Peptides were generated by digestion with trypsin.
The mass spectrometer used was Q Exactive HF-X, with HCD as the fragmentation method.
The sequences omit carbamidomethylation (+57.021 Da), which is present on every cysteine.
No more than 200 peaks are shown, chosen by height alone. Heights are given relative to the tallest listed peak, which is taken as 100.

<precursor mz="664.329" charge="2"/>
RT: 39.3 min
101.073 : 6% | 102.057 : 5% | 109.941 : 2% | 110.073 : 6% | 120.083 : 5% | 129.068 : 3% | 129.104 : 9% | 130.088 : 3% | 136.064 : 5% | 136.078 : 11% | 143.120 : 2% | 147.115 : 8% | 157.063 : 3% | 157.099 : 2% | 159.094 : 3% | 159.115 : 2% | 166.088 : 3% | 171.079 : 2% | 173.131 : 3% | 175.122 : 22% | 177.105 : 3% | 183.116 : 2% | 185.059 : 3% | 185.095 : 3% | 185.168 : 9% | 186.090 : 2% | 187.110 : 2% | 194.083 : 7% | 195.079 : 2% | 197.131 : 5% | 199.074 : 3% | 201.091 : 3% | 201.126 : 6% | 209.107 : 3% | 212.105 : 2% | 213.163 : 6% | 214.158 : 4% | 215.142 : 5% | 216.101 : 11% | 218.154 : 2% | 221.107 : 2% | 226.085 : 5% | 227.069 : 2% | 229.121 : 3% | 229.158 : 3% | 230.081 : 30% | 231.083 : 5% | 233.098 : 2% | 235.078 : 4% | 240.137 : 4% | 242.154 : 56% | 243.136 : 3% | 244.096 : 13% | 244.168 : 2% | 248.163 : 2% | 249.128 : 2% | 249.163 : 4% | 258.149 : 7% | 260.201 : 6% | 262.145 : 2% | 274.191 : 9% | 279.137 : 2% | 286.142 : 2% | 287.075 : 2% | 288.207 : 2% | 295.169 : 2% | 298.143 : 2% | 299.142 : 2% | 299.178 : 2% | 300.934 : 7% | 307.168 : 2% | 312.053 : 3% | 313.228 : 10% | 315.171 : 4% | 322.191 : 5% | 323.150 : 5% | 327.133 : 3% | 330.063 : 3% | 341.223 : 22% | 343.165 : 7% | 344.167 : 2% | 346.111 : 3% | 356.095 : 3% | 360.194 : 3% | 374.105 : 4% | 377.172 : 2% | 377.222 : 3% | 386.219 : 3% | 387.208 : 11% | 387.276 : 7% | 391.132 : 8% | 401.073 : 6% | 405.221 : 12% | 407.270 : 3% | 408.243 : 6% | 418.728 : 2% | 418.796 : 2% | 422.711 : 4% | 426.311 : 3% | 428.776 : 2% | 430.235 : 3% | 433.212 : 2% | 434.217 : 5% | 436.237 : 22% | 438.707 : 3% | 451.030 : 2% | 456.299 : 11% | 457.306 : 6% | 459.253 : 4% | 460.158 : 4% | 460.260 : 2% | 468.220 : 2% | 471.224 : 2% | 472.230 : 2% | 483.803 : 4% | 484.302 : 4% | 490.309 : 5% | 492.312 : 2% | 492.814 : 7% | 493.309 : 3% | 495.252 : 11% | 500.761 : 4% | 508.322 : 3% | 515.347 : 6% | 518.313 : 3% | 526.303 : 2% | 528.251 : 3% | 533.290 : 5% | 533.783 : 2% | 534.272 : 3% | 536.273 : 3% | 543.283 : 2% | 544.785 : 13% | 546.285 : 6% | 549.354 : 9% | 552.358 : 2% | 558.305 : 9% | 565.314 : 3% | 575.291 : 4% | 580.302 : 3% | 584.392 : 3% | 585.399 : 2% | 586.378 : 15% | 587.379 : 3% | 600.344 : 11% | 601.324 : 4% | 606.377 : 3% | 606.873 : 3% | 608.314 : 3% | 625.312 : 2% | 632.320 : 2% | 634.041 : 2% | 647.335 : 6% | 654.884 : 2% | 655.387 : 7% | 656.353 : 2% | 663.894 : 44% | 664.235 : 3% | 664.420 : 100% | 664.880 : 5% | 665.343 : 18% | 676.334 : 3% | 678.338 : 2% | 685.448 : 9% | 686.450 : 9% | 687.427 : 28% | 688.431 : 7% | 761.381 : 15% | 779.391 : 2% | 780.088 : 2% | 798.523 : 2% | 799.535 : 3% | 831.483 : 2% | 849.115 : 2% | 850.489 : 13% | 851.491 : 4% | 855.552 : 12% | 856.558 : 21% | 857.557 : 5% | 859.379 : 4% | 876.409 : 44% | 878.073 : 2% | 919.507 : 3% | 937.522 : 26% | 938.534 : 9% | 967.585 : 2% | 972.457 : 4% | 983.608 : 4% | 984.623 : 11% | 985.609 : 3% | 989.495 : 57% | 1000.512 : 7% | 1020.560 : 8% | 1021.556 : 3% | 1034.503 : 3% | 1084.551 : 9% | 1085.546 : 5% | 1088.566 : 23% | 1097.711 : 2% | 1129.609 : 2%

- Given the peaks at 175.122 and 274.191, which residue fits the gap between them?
  gap=99.069; residue=valine (V); residue mass=99.068

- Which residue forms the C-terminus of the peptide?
  R, arginine.

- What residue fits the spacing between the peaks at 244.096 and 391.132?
  Spacing 147.036 -> methionine (M) with oxidation, residue mass 147.035.

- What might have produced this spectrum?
  NEM(+15.99)SYTAQLVR, probability 0.99

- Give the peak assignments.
  101.073 = Imm-Q, 102.057 = Imm-E, 136.078 = Imm-Y, 175.122 = y1, 216.101 = a2, 226.085 = b2-H2O, 227.069 = b2-NH3, 244.096 = b2, 274.191 = y2, 327.133 = b3-CH4SO, 374.105 = b3-NH3, 387.276 = y3, 391.132 = b3, 460.158 = b4-H2O, 533.783 = y9-H2O^2+, 534.272 = y9-NH3^2+, 586.378 = y5, 587.379 = y5 iso1, 687.427 = y6, 688.431 = y6 iso1, 850.489 = y7, 851.491 = y7 iso1, 919.507 = y8-H2O, 937.522 = y8, 938.534 = y8 iso1, 1020.560 = y9-CH4SO, 1021.556 = y9-CH4SO iso1, 1084.551 = y9, 1085.546 = y9 iso1

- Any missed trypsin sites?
  No missed sites.

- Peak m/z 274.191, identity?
  m/z 274.191: y2, the last 2 residues (VR), charge 1+.

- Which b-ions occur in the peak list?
  b2 and b3.

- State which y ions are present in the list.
  y1, y2, y3, y5, y6, y7, y8 and y9.